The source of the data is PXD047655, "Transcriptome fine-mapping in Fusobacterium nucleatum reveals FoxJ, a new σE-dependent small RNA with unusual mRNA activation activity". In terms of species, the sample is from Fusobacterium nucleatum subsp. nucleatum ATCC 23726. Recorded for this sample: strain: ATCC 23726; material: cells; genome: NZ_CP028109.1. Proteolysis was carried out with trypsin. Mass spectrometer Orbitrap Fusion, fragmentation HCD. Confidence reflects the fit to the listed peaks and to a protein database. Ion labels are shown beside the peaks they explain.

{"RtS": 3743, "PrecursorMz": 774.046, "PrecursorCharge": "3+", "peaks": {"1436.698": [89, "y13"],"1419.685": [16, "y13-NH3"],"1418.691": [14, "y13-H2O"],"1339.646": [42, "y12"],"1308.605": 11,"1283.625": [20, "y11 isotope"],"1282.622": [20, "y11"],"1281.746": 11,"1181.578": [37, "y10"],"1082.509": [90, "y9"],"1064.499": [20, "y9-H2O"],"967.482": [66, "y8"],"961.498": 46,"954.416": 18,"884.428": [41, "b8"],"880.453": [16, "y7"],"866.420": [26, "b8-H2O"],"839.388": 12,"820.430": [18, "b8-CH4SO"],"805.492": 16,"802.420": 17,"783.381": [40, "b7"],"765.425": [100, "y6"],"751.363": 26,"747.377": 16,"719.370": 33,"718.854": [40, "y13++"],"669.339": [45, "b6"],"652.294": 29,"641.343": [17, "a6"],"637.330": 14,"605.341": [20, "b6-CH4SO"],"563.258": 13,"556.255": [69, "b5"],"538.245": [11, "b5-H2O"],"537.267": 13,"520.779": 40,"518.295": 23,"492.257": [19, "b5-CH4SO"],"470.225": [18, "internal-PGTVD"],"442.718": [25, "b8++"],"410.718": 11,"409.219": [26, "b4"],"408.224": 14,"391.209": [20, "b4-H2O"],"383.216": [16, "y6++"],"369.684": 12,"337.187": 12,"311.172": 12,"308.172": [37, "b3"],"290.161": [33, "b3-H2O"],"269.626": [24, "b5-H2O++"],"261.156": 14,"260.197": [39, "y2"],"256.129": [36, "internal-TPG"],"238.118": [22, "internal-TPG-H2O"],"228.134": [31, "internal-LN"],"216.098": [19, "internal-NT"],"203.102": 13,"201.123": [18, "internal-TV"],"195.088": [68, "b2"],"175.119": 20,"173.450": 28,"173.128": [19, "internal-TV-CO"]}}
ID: HGITM(+15.99)LNTPGTVDSDYRGELK, near certain, 99%
Mods: oxidation on M5 | Chemical formula: C98H158N28O35S | Share of listed intensity explained: 74% | Bonds covered: 15 of 20 | Order taken from the database: H1-G2, Y16-E19, L20-K21